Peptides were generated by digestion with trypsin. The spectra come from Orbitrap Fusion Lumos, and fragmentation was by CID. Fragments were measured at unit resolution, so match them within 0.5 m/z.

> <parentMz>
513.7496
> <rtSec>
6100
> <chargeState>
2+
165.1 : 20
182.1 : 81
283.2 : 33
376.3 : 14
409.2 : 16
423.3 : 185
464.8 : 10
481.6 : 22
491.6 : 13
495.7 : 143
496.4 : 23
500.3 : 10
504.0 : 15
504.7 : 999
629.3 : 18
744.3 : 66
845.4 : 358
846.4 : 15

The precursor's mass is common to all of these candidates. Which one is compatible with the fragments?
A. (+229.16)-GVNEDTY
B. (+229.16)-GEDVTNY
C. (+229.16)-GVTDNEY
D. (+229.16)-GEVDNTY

Chosen: A ((+229.16)-GVNEDTY).

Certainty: 98%
Ion assignments: 165.1 is y1-NH3; 182.1 is y1; 283.2 is y2; 500.3 is b3; 504.7 is precursor-H2O²⁺; 629.3 is b4; 744.3 is b5; 845.4 is b6; 846.4 is b6 isotope